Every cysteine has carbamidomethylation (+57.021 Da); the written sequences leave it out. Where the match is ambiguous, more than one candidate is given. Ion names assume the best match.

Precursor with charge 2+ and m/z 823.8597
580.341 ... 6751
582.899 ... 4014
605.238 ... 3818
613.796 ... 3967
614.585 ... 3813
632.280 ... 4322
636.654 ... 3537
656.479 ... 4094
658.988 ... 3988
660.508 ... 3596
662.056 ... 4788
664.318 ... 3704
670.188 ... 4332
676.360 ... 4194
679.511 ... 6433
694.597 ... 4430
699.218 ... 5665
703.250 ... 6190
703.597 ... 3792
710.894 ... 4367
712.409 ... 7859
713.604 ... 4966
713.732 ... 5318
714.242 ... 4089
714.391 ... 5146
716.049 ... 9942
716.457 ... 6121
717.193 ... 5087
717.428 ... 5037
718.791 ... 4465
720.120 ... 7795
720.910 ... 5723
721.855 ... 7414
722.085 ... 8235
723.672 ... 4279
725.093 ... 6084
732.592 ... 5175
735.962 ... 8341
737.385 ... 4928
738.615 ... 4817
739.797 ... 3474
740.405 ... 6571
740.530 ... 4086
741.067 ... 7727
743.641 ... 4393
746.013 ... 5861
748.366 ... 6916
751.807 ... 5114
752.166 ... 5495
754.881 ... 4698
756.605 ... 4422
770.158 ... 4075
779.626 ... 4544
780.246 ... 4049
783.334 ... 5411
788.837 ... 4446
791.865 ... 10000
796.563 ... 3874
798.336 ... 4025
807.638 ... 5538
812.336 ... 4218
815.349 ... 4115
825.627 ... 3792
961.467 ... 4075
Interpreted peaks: 748.366 [y6]; 961.467 [y8]; 613.796 [y10++]; 664.318 [y11++]; 791.865 [precursor-CH4SO++]; 815.349 [precursor-NH3++]
Shortlist: {"M(ox)GDTHQNVSDNKER": "90%"}
Mods: oxidation on M1
Theoretical neutral mass: 1645.7114 Da
Share of listed intensity explained: 10%
Bonds covered: 4 of 13
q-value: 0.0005
Protein match: E3 ubiquitin-protein ligase TRIM21 (Trim21, Q62191)
Location: 315-328
Protein's organism: Mus musculus
Order not shown by the fragments: M1-D3, H5-Q6, N7-V8, S9-R14

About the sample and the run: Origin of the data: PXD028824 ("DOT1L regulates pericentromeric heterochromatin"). The biological material was derived from Mus musculus. The sample: material: embryonic stem cells. Peptides were produced with trypsin as the protease. The experiment used Q Exactive Plus as its mass spectrometer.